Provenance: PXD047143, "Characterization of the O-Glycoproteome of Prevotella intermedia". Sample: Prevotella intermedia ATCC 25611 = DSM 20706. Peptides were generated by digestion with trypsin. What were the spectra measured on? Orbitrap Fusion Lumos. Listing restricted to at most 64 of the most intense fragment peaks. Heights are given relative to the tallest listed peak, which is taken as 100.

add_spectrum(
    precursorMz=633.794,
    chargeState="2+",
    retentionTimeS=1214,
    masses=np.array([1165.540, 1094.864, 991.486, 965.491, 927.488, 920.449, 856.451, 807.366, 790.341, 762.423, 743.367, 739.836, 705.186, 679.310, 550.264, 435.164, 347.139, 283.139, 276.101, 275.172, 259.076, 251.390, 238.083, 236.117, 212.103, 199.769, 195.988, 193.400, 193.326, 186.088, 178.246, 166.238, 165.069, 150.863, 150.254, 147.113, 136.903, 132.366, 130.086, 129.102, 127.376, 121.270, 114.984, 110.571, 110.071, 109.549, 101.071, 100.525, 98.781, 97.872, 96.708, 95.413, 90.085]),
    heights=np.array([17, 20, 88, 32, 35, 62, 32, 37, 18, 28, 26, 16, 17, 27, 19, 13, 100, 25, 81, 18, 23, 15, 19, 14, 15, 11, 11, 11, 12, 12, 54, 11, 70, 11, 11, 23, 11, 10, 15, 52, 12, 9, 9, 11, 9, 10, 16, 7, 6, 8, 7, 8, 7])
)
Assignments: imm Q = 101.071 | y1-H2O = 129.102 | y1-NH3 = 130.086 | y1 = 147.113 | b2-CH4SO = 212.103 | b2-NH3 = 259.076 | y2 = 275.172 | b2 = 276.101 | b3-CH4SO = 283.139 | b3 = 347.139 | y4 = 550.264 | y5 = 679.310 | y6-CH4SO = 743.367 | y6-NH3 = 790.341 | y6 = 807.366 | y7-CH4SO = 856.451 | y7 = 920.449 | y8-CH4SO = 927.488 | y8 = 991.486
Call: M(ox)QAIQEM(ox)QQK
Confidence in the match: 99%
Modified residues: oxidation on M1 and oxidation on M7; Elemental formula: C50H87N15O19S2; Share of listed intensity explained: 57%; Protein: Membrane protein insertase YidC (yidC, A0A2D3L8E2); Taxon: Prevotella intermedia; Precursor neutral mass: 1265.573 Da